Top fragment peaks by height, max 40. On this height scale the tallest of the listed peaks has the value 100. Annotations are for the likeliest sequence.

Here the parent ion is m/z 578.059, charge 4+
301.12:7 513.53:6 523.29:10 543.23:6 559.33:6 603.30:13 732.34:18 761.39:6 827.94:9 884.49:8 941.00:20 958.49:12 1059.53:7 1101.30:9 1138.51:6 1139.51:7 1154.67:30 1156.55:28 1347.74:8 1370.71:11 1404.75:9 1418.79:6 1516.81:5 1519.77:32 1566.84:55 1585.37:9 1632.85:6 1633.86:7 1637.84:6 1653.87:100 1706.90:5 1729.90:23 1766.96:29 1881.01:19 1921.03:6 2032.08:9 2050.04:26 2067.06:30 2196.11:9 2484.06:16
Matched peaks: 301.12 int(WN), 603.30 y(4), 732.34 y(5), 941.00 y(16)²⁺, 1370.71 y(11), 1566.84 y(13), 1653.87 y(14), 1706.90 b(15), 1766.96 y(15), 1881.01 y(16), 2032.08 b(17)-NH3, 2050.04 y(17)-NH3, 2067.06 y(17), 2196.11 y(18)
Rank 1: IEWNLSPVGRVTPKEWRNQ [99%]
Calculated monoisotopic mass: 2308.2076 Da; Cleavages seen: 9 of 18; Neutral mass: 2308.207 Da

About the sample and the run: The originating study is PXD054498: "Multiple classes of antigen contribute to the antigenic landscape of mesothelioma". This one is from Homo sapiens. The experiment did not involve protease digestion of the sample. What were the spectra measured on? Bruker Daltonics timsTOF series.